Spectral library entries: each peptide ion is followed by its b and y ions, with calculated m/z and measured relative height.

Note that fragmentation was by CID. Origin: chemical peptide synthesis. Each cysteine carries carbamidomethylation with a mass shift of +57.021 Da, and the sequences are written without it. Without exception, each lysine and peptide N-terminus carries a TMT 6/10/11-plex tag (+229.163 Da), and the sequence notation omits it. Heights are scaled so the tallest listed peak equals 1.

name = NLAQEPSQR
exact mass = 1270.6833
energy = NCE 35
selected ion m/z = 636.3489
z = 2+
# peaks
(303.178,0.01) y2|(344.213,0.14) b1|(457.297,0.17) b2|(487.262,1.00) y4|(528.334,0.18) b3|
(616.305,0.05) y5|(656.393,0.18) b4|(744.363,0.08) y6|(785.435,0.99) b5|(815.401,0.20) y7|
(882.488,0.01) b6|(928.485,0.12) y8|(969.520,0.03) b7|(1097.579,0.08) b8
END

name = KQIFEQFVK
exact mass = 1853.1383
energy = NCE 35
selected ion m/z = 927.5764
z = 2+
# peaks
(376.276,0.84) y1|(475.344,0.31) y2|(552.845,0.03) b5²⁺|(570.337,0.02) y7²⁺|(587.428,0.59) b1|
(616.874,0.33) b6²⁺|(622.413,0.33) y3|(634.366,0.01) y8²⁺|(690.408,0.35) b7²⁺|(715.487,0.41) b2|
(739.942,0.27) b8²⁺|(750.471,0.60) y4|(828.571,0.44) b3|(879.514,0.52) y5|(975.639,0.25) b4|
(1026.582,0.58) y6|(1104.682,0.95) b5|(1139.666,0.27) y7|(1232.740,0.42) b6|(1267.725,0.58) y8|
(1379.809,0.59) b7|(1478.877,1.00) b8
END

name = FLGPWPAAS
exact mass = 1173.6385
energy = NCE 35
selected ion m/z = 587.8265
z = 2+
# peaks
(345.177,0.57) y4|(377.239,0.02) b1|(490.323,0.07) b2|(531.256,0.17) y5|(547.344,0.02) b3|
(685.330,0.04) y7|(798.414,0.02) y8|(830.476,1.00) b5|(998.566,0.09) b7
END

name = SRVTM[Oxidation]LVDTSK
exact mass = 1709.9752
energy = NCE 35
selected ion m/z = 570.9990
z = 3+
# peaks
(376.276,0.20) y1|(463.308,0.20) y2|(467.273,0.20) b6²⁺|(516.807,0.80) b7²⁺|(564.355,1.00) y3|
(679.382,0.80) y4|(778.451,0.80) y5
END

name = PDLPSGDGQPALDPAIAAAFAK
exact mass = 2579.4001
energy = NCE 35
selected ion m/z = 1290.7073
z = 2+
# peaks
(376.276,0.04) y1|(442.250,0.27) b2|(447.313,0.05) y2|(555.334,0.19) b3|(594.381,0.10) y3|
(652.387,0.01) b4|(658.892,0.02) y11²⁺|(665.418,0.06) y4|(694.411,0.01) y12²⁺|(736.456,0.06) y5|
(739.419,0.03) b5|(742.937,0.01) y13²⁺|(796.440,0.02) b6|(806.967,0.01) y14²⁺|(807.493,0.09) y6|
(835.477,0.02) y15²⁺|(892.991,0.01) y16²⁺|(911.467,0.69) b7|(920.577,0.04) y7|(921.502,0.03) y17²⁺|
(965.018,0.02) y18²⁺|(968.489,0.05) b8|(991.614,0.05) y8|(1013.544,0.05) y19²⁺|(1070.086,0.06) y20²⁺|
(1088.667,1.00) y9|(1096.547,0.29) b9|(1127.599,0.02) y21²⁺|(1193.600,0.04) b10|(1203.693,0.11) y10|
(1264.637,0.08) b11|(1316.778,0.05) y11|(1377.721,0.09) b12|(1387.815,0.02) y12|(1484.867,0.23) y13|
(1492.748,0.69) b13|(1589.801,0.01) b14|(1660.838,0.02) b15|(1669.948,0.46) y15|(1773.922,0.05) b16|
(1784.974,0.02) y16|(1841.996,0.05) y17|(1844.959,0.03) b17|(1915.996,0.02) b18|(1987.033,0.03) b19
END

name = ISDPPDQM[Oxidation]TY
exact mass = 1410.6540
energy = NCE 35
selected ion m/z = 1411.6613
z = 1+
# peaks
(430.286,0.01) b2|(545.313,0.48) b3|(642.366,0.01) b4|(770.303,0.01) y6|(854.446,0.35) b6|
(867.355,1.00) y7|(982.382,0.07) y8|(1069.414,0.02) y9|(1129.540,0.03) b8|(1230.587,0.05) b9
END

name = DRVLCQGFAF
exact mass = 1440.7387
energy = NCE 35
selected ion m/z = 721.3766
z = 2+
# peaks
(237.123,0.03) y2|(345.197,0.18) b1|(384.192,0.02) y3|(437.244,0.03) b5²⁺|(441.213,0.01) y4|
(501.298,0.15) b2|(529.784,0.47) b7²⁺|(549.282,0.01) y9²⁺|(569.272,0.02) y5|(600.367,0.04) b3|
(603.319,1.00) b8²⁺|(638.837,0.94) b9²⁺|(713.451,0.04) b4|(729.302,0.02) y6|(842.387,0.01) y7|
(873.481,0.02) b5|(941.455,0.01) y8|(1001.540,0.12) b6|(1058.561,0.15) b7|(1097.556,0.18) y9|
(1205.630,0.09) b8|(1276.667,0.03) b9
END

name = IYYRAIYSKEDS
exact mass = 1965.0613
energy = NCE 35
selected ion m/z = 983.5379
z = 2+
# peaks
(794.409,0.03) y5|(808.982,0.03) b9²⁺|(825.482,0.02) b4|(873.503,0.09) b10²⁺|(896.519,0.03) b5|
(931.017,1.00) b11²⁺|(957.473,0.02) y6|(1009.603,0.01) b6|(1141.594,0.02) y8|(1172.667,0.02) b7
END

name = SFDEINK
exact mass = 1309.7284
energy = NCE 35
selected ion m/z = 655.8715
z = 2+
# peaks
(317.202,0.10) b1|(376.276,0.15) y1|(424.240,0.01) y5²⁺|(464.271,0.07) b2|(490.319,0.27) y2|
(497.774,0.02) y6²⁺|(579.298,1.00) b3|(603.403,0.28) y3|(708.340,0.29) b4|(732.445,0.87) y4|
(821.424,0.16) b5|(847.472,0.17) y5|(935.467,0.12) b6|(994.541,0.14) y6
END